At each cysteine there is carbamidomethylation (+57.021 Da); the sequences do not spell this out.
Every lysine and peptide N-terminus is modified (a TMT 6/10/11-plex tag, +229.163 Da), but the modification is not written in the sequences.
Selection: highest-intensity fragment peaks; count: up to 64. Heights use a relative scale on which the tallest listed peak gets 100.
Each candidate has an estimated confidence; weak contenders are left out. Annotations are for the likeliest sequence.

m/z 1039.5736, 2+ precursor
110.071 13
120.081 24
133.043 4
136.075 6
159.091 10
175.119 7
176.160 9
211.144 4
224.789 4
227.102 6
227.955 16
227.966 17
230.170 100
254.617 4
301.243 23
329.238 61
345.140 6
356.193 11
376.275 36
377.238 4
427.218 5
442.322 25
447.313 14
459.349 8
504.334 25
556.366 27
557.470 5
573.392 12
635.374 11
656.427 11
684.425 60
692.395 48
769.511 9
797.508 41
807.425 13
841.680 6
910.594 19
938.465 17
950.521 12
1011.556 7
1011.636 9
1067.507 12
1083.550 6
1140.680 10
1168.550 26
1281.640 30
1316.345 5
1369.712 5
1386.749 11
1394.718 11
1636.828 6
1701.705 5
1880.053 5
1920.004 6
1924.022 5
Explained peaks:
| m/z | ion |
|---|---|
| 376.275 | y1 |
| 447.313 | y2 |
| 504.334 | y3 |
| 635.374 | y4 |
| 692.395 | y5 |
| 807.425 | y6 |
| 938.465 | y7 |
| 1067.507 | y8 |
| 1168.550 | y9 |
| 1281.640 | y10 |
| 1394.718 | y11 |
| 1636.828 | y13 |
| 329.238 | b1 |
| 442.322 | b2 |
| 556.366 | b3 |
| 684.425 | b4 |
| 797.508 | b5 |
| 910.594 | b6 |
| 1011.636 | b7 |
| 1140.680 | b8 |
| 1386.749 | b10 |
| 1369.712 | b10-NH3 |
| 301.243 | a1 |
| 656.427 | a4 |
| 769.511 | a5 |
| 356.193 | internal INQ |
| 230.170 | tag ion |
Sequences that fit:
#1 VINQILTEMDGMGAK [99%]
Chemical formula: C84[13C]8H158N20[15N]2O27S2
Error: +0.4 ppm
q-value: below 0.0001
Residues whose order the peaks leave open: none

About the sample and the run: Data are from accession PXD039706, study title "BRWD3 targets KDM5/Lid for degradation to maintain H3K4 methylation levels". Organism of origin: Drosophila melanogaster. Sample conditions: material: embryos; time: 18-24 h after egg laying; extract: anti-HA immunoprecipitation; mixed conditions: BRWD3-HA IP and Oregon-R control IP, 3 replicates each. The proteins were cleaved with trypsin. Spectra were acquired by HCD fragmentation; the instrument was Orbitrap Fusion.